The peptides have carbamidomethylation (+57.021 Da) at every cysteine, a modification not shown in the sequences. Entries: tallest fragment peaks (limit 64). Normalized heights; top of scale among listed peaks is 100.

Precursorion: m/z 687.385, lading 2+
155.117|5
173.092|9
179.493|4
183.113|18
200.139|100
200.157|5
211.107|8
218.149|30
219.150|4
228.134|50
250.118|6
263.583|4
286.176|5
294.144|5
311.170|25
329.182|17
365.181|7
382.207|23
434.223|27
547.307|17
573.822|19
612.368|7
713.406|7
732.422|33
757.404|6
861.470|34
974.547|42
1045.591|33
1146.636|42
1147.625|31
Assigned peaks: [(173.092, "internal TA"), (200.139, "a2"), (211.107, "b2-NH3"), (218.149, "y2"), (228.134, "b2"), (286.176, "internal LTA"), (311.170, "b3-H2O"), (329.182, "b3"), (382.207, "b4-H2O"), (434.223, "y4"), (547.307, "y5"), (573.822, "y11++"), (732.422, "y7"), (861.470, "y8"), (974.547, "y9"), (1045.591, "y10"), (1146.636, "y11")]
ID: NLTALEGKISEAK 0.99
Bond coverage: 8 of 12 | Precursor neutral mass: 1372.755 Da | Order not shown by the fragments: N1-L2, G7-K8, S10-E11, A12-K13

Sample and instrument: Experimental condition: organism: Trichodesmium; material: colonies of mixed morphology; setting: open ocean surface, subtropical Atlantic; extract: SDS protein extract, tryptic digest. The proteins were cleaved with trypsin. Instrument = Q Exactive HF.